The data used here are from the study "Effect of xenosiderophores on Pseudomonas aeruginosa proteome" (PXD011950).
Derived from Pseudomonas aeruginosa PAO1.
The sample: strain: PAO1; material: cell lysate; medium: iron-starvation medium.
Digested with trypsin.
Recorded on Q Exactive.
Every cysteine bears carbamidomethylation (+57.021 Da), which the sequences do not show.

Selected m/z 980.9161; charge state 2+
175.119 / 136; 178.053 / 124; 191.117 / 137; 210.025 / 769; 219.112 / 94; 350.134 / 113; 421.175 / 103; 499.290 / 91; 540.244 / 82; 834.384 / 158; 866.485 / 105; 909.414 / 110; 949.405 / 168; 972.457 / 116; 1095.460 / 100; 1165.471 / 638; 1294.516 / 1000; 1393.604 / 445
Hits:
1. AFSDFVESEDMAEEQAR (prob. 99%)
Mods: none | Molecular formula: C82H121N21O33S | Matched intensity: 67% | Bonds covered: 8 of 16 | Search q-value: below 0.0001 | Protein: Nucleoid-associated protein PA3849 (PA3849, Q9HXF7) | Position in protein: 206-222 | Protein's organism: Pseudomonas aeruginosa | Order taken from the database: A1-F2, S3-D4, S8-E9, M11-A16
Assignments: y1 = 175.119, y7 = 834.384, y8 = 949.405, y10 = 1165.471, y11 = 1294.516, y12 = 1393.604, b2 = 219.112, b4 = 421.175, a2 = 191.117, FSD internal = 350.134